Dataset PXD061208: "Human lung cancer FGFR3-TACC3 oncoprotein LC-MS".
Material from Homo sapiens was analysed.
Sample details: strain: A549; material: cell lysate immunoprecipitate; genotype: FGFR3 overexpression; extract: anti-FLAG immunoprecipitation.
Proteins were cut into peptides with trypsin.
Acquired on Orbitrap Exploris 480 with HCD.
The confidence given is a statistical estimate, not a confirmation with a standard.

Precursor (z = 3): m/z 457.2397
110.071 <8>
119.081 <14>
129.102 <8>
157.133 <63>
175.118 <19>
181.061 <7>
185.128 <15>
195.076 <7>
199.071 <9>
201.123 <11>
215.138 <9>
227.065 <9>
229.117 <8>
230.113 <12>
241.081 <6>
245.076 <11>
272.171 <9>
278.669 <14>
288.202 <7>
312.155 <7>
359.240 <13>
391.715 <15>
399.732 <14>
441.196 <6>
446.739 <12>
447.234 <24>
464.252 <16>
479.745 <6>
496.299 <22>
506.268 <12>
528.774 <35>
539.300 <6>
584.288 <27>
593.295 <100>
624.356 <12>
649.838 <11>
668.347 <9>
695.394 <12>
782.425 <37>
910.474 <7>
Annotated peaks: a2 = 157.13, y1 = 175.12, b2 = 185.13, y2 = 272.17, y4^2 = 278.67, y6^2 = 399.73, y7^2 = 464.25, y8^2 = 528.77, y4-NH3 = 539.30, y9-H2O^2 = 584.29, y9^2 = 593.30, y10^2 = 649.84, y5-NH3 = 668.35, y7-NH3 = 910.47
Sequences that fit:
  ALEEELEQRPR [99%]
Mods: none; Explained intensity: 53%; Cleavages seen: 8 of 10; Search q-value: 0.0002; Source protein: Epidermal growth factor receptor kinase substrate 8-like protein 3 (EPS8L3, Q8TE67); Protein positions: 146-156; Protein's organism: Homo sapiens; Stretches of unproven order: L6-E7, Q8-R9
Probable co-eluting peptide: EDITQSAQHALR/3 at m/z 456.90, with b2 = 245.08, y2 = 288.20, y3 = 359.24, y4 = 496.30, y5 = 624.36, y6 = 695.39, y7 = 782.43